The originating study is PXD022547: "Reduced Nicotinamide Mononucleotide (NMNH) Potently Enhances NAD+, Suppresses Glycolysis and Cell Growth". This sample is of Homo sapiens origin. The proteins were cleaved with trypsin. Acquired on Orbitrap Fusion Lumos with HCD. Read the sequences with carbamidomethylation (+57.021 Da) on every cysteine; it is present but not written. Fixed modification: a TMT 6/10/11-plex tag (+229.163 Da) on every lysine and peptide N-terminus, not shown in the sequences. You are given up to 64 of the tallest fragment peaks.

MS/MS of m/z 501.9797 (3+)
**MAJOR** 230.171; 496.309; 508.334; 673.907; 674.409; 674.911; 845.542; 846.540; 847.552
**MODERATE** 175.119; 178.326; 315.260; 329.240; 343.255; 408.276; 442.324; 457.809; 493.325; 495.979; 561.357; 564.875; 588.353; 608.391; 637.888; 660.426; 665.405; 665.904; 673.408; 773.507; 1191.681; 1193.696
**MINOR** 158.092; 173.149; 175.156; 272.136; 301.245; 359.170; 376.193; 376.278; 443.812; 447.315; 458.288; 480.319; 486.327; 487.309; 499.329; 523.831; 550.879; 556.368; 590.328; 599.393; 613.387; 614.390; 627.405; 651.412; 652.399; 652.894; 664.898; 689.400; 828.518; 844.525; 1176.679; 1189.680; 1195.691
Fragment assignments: 158.092 -> y1-NH3 | 175.119 -> y1 | 230.171 -> whole tag | 272.136 -> y2-NH3 | 301.245 -> a1 | 329.240 -> b1 | 359.170 -> y3-NH3 | 376.193 -> y3 | 408.276 -> b3++ | 457.809 -> b4++ | 495.979 -> p-H2O+++ | 496.309 -> p-NH3+++ | 499.329 -> b5-H2O++ | 508.334 -> b5++ | 523.831 -> y7++ | 556.368 -> b6-NH3++ | 564.875 -> b6++ | 588.353 -> y8++ | 590.328 -> y5 | 608.391 -> b7++ | 689.400 -> y6
Plausible peptides: {"VEKVTISNR": "99%"}
Chemical formula: C60[13C]8H120N16[15N]2O19 | Precursor mass error: -0.9 ppm | Intensity explained: 31%